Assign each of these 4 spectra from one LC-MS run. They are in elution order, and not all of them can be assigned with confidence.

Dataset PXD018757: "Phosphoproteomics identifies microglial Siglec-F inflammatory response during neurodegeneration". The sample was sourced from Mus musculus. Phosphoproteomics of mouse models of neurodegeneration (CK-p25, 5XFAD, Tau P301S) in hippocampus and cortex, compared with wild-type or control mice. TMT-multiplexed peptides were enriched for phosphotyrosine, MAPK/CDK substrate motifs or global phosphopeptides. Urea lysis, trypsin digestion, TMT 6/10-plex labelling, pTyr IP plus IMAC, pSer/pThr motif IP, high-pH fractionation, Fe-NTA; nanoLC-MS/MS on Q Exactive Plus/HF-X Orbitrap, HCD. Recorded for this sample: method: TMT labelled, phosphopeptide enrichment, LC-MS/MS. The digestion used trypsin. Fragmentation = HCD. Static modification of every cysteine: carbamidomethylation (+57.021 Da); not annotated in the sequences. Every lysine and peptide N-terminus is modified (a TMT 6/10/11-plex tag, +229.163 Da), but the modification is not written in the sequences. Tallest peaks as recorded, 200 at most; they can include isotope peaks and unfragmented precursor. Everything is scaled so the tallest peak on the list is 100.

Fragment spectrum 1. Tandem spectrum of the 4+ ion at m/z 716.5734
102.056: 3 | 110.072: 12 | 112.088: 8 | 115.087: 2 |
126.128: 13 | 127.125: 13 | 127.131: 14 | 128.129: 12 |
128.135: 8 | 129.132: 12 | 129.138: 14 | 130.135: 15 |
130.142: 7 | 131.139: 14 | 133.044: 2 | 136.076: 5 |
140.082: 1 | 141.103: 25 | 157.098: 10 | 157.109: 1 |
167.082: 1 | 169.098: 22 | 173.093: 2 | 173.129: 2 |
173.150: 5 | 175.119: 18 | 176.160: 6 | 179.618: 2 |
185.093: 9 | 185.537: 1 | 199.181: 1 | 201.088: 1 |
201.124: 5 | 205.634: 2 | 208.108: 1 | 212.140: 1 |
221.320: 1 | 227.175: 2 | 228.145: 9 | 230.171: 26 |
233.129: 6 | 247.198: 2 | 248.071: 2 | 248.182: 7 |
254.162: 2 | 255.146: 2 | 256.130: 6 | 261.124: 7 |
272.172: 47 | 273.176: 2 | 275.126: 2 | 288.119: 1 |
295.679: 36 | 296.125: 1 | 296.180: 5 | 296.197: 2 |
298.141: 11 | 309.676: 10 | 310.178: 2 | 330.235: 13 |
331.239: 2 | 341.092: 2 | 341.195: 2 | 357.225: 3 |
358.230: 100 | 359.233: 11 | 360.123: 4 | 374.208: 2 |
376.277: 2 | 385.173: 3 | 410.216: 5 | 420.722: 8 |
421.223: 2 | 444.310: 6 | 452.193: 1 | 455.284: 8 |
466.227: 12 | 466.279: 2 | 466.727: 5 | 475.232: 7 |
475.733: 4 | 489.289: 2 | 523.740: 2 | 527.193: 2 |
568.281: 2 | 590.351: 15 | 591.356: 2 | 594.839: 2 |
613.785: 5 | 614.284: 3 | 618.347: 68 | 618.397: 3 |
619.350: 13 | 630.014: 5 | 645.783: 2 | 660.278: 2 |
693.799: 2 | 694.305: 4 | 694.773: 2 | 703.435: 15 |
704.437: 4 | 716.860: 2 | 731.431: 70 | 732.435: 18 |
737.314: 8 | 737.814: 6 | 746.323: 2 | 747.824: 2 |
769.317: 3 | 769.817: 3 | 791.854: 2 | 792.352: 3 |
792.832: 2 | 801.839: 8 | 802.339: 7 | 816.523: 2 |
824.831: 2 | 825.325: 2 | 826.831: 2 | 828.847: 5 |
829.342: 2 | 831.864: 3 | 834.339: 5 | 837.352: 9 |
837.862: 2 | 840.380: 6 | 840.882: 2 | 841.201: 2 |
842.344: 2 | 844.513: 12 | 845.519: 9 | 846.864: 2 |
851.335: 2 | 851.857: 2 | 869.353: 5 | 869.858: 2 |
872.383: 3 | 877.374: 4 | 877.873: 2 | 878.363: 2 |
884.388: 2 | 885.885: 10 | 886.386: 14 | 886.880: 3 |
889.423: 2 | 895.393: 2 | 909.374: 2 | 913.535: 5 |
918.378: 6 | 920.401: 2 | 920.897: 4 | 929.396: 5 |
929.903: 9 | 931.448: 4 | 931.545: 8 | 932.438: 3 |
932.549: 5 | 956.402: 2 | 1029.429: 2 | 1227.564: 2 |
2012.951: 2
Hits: {"QPYLLSPAESCPM(ox)DHHRCS(ph)PR": "99%"}
Fragment assignments: b_1+ = 358.230, b_4+ = 731.431, b_3+ = 618.347, y_2+ = 272.172, whole tag = 230.171, int(PA-CO) = 141.103, int(PA) = 169.098, b_4+ M+1 = 732.435, y_1+ = 175.119, a_4+ = 703.435, tag reporter = 130.135, a_3+ = 590.351, tag reporter = 131.139, tag reporter = 127.131, tag reporter = 129.138, tag reporter = 127.125, tag reporter = 126.128, b_3+ M+1 = 619.350, a_1+ = 330.235, Imm-H = 110.072, tag reporter = 129.132, b_5+ = 844.513, tag reporter = 128.129, y_7-H3PO4++ = 466.227, int(PAE) = 298.141, b_1+ M+1 = 359.233, int(SP-CO) = 157.098, int(SP) = 185.093, b_5+ M+1 = 845.519, b_2+ = 455.284, tag reporter = 128.135, Imm-R-NH3 = 112.088, b_6+ = 931.545, tag reporter = 130.142, int(PY) = 261.124, int(PY-CO) = 233.129, int(SPA) = 256.130, y_14-H3PO4++ = 869.353, b_6+ M+1 = 932.549, int(LS) = 201.124, b_6-H2O+ = 913.535, y_7-H3PO4++ M+1 = 466.727, Imm-Y = 136.076, int(PM(ox)D) = 360.123, a_4+ M+1 = 704.437, y_7-H3PO4+ = 931.448, int(SPAE) = 385.173, y_12-H3PO4++ M+1 = 769.817, y_12-H3PO4++ = 769.317, Imm-E = 102.056, int(PYL) = 374.208, y_14-H3PO4++ M+1 = 869.858, Imm-C(cam) = 133.044, int(AE-CO) = 173.093, a_5+ = 816.523, y_2-NH3+ = 255.146, int(LL) = 227.175, int(LS-CO) = 173.129, y_10-H3PO4++ = 645.783, y_7+ = 1029.429, a_3+ M+1 = 591.356, y_8-H3PO4++ = 523.740, int(SC) = 248.071, y_3-H3PO4+ = 341.195, y_10++ = 694.773, y_2+ M+1 = 273.176, y_2-H2O+ = 254.162, int(HH) = 275.126, a_1+ M+1 = 331.239, y_1-H2O+ = 157.109, int(AES) = 288.119, int(LL-CO) = 199.181, int(AE) = 201.088, int(SP-H2O) = 167.082

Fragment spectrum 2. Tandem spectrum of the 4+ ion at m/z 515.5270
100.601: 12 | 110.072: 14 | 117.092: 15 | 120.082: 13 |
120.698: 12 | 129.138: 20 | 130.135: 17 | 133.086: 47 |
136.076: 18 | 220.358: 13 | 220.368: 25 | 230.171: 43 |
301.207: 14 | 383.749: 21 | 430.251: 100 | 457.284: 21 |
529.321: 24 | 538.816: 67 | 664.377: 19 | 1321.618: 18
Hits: {"AEVSS(ph)SIYFHKPR": "40%", "AEVSSS(ph)IYFHKPR": "30%", "AEVS(ph)SSIYFHKPR": "30%"}
The fragments leave the site open.
Fragment assignments (best match): b_2+ = 430.251, y_6++ = 538.816, whole tag = 230.171, b_3+ = 529.321, y_5++ = 457.284, y_4++ = 383.749, tag reporter = 129.138, Imm-Y = 136.076, tag reporter = 130.135, Imm-H = 110.072, b_1+ = 301.207, Imm-F = 120.082

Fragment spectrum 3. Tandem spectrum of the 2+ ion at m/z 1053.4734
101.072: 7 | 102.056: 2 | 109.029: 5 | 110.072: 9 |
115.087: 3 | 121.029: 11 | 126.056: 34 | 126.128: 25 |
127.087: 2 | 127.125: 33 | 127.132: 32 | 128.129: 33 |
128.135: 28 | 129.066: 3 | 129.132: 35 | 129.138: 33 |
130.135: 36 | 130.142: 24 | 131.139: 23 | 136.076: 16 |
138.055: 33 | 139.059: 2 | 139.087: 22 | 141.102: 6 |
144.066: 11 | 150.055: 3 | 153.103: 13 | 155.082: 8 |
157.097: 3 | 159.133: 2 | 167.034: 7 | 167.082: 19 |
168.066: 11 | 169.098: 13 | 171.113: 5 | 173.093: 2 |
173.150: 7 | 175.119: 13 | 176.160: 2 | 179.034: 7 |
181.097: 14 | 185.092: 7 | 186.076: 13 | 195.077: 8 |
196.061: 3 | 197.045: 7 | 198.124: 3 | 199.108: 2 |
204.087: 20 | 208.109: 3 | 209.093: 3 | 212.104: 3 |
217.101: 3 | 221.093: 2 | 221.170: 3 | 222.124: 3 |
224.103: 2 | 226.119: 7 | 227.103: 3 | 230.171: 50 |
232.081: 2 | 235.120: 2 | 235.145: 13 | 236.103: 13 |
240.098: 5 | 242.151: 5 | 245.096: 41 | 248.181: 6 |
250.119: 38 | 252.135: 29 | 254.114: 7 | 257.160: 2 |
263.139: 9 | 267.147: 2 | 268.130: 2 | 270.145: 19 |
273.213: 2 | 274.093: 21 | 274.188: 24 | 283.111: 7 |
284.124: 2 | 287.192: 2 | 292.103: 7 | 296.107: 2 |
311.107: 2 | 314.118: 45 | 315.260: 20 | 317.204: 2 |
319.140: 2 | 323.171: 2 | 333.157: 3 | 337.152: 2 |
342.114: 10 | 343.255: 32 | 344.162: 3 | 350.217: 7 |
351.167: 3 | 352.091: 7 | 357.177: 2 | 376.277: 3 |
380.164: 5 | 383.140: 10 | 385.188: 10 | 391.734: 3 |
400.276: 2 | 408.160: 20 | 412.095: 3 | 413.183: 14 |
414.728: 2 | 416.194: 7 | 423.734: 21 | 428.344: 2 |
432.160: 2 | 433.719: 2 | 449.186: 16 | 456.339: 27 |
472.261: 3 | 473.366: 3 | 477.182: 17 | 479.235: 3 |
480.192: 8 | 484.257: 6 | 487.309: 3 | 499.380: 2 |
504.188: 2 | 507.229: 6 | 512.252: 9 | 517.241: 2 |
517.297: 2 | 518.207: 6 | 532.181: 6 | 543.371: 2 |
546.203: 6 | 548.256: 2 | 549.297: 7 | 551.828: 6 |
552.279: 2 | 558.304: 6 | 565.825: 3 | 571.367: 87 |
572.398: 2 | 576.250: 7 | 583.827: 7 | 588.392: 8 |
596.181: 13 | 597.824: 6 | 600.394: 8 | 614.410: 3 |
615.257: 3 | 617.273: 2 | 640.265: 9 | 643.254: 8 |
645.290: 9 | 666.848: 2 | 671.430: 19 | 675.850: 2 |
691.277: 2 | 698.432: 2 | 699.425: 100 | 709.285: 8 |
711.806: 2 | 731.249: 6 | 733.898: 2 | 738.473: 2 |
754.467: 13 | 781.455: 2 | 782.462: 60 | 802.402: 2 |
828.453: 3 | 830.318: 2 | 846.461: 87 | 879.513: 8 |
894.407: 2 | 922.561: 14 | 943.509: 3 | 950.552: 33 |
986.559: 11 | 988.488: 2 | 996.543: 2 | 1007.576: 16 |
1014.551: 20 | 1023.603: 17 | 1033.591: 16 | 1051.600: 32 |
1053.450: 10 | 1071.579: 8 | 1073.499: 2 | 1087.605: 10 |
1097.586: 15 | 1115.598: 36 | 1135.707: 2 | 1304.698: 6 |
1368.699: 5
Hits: {"ILDQM(ox)PATPSS(ph)PM(ox)YVD": "90%", "ILDQM(ox)PATPS(ph)SPM(ox)YVD": "5%"}
The fragments leave the site open.
Fragment assignments (best match): b_4+ = 699.425, b_3+ = 571.367, b_5+ = 846.461, b_5-CH4SO+ = 782.462, whole tag = 230.171, tag reporter = 130.135, b_8+ = 1115.598, tag reporter = 129.132, tag reporter = 127.125, tag reporter = 128.129, tag reporter = 129.138, b_7-CH4SO+ = 950.552, b_1+ = 343.255, tag reporter = 127.132, b_8-CH4SO+ = 1051.600, int(PAT-H2O) = 252.135, tag reporter = 128.135, b_2+ = 456.339, tag reporter = 126.128, tag reporter = 130.142, tag reporter = 131.139, b_7+ = 1014.551, a_1+ = 315.260, int(PM(ox)Y) = 408.160, a_4+ = 671.430, int(PAT) = 270.145, Imm-Y = 136.076, b_8-H2O+ = 1097.586, int(PSS(ph)PM(ox)) = 596.181, a_7+ = 986.559, a_8+ = 1087.605, y_5+ = 640.265, y_6-H3PO4+ = 709.285, b_6-CH4SO+ = 879.513, Imm-Q = 101.072, int(PSS(ph)) = 352.091, int(PM(ox)YV) = 507.229, b_11-H3PO4+ = 1368.699, int(S(ph)PM(ox)) = 412.095, b_5-H2O+ = 828.453, b_6+ = 943.509, int(LDQ) = 357.177, a_3+ = 543.371, a_2+ = 428.344, b_7-H2O+ = 996.543

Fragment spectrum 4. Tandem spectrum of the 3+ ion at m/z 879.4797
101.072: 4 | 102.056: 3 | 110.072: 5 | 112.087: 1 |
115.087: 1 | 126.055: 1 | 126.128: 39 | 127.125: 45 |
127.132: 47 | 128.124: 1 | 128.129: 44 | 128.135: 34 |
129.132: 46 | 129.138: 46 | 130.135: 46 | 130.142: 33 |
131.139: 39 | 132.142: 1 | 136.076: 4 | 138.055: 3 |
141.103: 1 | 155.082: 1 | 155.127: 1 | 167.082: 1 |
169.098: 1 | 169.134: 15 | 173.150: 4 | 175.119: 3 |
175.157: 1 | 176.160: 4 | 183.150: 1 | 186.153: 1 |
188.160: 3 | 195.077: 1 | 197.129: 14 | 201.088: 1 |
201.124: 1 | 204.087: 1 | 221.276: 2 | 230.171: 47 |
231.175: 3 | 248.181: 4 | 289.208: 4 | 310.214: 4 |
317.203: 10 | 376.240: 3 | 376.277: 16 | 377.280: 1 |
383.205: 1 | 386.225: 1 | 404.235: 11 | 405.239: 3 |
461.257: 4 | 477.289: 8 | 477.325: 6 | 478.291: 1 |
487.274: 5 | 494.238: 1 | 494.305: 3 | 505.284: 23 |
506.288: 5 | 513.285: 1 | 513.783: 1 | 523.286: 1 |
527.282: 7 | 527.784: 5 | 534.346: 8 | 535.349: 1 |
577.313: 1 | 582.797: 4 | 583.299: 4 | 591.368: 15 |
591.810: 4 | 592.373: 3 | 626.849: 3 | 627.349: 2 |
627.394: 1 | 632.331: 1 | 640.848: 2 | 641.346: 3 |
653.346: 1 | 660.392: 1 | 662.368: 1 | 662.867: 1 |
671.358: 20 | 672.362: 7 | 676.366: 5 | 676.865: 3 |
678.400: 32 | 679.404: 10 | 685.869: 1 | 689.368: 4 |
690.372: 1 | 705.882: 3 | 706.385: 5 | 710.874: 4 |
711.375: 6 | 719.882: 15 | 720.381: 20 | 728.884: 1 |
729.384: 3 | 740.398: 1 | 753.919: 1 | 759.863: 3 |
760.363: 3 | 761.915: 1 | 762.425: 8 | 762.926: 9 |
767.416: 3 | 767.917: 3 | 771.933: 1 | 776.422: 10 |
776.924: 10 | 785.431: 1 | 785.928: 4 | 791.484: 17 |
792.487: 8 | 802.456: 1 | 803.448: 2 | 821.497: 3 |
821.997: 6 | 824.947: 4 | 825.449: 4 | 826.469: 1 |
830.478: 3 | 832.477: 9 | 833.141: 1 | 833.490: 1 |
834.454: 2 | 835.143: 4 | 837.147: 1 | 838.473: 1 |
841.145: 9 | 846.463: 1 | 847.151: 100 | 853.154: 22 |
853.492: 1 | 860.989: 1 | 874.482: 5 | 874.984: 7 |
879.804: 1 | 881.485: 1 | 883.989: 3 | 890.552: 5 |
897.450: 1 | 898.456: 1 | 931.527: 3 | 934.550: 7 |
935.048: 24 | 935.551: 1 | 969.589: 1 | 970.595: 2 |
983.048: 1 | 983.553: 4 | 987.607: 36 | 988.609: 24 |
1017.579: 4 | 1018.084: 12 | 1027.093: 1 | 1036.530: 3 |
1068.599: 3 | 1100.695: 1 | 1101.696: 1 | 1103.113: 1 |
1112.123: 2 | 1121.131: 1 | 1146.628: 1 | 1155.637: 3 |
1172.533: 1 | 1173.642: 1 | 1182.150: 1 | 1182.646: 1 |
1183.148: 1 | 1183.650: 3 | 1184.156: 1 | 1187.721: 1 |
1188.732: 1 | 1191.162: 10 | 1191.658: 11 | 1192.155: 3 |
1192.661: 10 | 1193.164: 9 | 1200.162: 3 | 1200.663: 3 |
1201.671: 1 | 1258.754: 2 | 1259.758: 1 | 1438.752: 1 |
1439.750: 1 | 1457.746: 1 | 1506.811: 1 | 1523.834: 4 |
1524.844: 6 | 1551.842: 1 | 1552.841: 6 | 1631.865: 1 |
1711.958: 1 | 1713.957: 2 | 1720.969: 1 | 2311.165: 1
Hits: {"SSTPS(ph)PERQVASIPVLSGGTK": "99%"}
Fragment assignments: whole tag = 230.171, tag reporter = 127.132, tag reporter = 129.132, tag reporter = 129.138, tag reporter = 130.135, tag reporter = 127.125, tag reporter = 128.129, tag reporter = 126.128, tag reporter = 131.139, y_8+ = 987.607, tag reporter = 128.135, tag reporter = 130.142, y_5+ = 678.400, y_8+ M+1 = 988.609, b_3+ = 505.284, b_12-H3PO4++ M+1 = 720.381, b_5-H3PO4+ = 671.358, y_6+ = 791.484, y_1+ = 376.277, y_4+ = 591.368, b_12-H3PO4++ = 719.882, b_2+ = 404.235, b_13-H3PO4++ M+1 = 776.924, b_1+ = 317.203, b_13-H3PO4++ = 776.422, y_5+ M+1 = 679.404, y_3+ = 534.346, y_6+ M+1 = 792.487, a_3+ = 477.289, b_8-H3PO4++ = 527.282, b_15-H3PO4++ M+1 = 874.984, y_16++ = 934.550, b_5-H3PO4+ M+1 = 672.362, y_2+ = 477.325, y_14++ M+1 = 821.997, b_3-H2O+ = 487.274, b_11-H3PO4++ = 676.366, b_3+ M+1 = 506.288, b_15-H3PO4++ = 874.482, b_8-H3PO4++ M+1 = 527.784, y_7+ = 890.552, a_1+ = 289.208, b_14-H3PO4++ M+1 = 825.449, y_18-H3PO4++ = 1017.579, int(IPV) = 310.214, Imm-Q = 101.072, b_14-H3PO4++ = 824.947, b_12-H2O++ = 759.863, y_14++ = 821.497, y_4+ M+1 = 592.373, Imm-E = 102.056, whole tag M+1 = 231.175, a_2+ = 376.240, b_11-H3PO4++ M+1 = 676.865, y_8++ = 494.305, b_2+ M+1 = 405.239, b_12-H2O++ M+1 = 760.363, y_11+ = 1258.754, b_10-H3PO4++ = 640.848, b_12-H3PO4+ = 1438.752, y_10+ = 1187.721, y_5-H2O+ = 660.392, tag reporter = 128.124, y_1+ M+1 = 377.280, b_12-H3PO4+ M+1 = 1439.750, y_3+ M+1 = 535.349, y_9+ M+1 = 1101.696, b_2-H2O+ = 386.225, y_11+ M+1 = 1259.758, y_9+ = 1100.695, b_7-H3PO4+ = 897.450, b_7-H3PO4+ M+1 = 898.456, b_13-H3PO4+ = 1551.842, y_8-H2O+ = 969.589, a_3+ M+1 = 478.291, int(PER) = 383.205, y_10+ M+1 = 1188.732, Imm-R-NH3 = 112.087, tag reporter M+1 = 132.142